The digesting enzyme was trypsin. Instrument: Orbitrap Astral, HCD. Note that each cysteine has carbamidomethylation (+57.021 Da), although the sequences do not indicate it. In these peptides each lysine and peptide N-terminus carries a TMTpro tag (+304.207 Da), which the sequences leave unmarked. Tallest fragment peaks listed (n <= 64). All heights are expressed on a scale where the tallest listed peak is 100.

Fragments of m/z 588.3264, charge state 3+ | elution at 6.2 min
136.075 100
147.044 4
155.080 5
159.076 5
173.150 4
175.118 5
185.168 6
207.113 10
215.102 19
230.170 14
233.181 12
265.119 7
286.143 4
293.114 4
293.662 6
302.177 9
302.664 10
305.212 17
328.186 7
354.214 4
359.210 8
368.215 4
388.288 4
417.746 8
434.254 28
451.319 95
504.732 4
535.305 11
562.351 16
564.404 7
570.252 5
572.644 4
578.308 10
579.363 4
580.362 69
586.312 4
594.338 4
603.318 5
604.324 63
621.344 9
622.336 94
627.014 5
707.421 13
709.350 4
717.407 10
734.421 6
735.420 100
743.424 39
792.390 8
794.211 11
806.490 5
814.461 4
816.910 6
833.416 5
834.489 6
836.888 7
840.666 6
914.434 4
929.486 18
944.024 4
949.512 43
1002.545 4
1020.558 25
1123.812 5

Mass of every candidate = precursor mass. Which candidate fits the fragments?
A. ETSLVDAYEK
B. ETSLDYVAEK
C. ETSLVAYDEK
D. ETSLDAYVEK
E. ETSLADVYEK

A = ETSLVDAYEK. Matches (b and y ions) = 12 for A, 6 for B, 8 for C, 6 for D and 8 for E.

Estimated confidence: 0.99
Ion assignments: immonium Y at 136.08; internal VD at 215.10; internal YE-CO at 265.12; internal YE at 293.11; cleaved tag at 305.21; internal LVD at 328.19; b1 at 434.25; y1 at 451.32; b2 at 535.31; y2-H2O at 562.35; y2 at 580.36; a3 at 594.34; b3-H2O at 604.32; b3 at 622.34; a4 at 707.42; b4-H2O at 717.41; b4 at 735.42; y3 at 743.42; a5 at 806.49; y4 at 814.46; b5 at 834.49; y5 at 929.49; b6 at 949.51; b7-H2O at 1002.55; b7 at 1020.56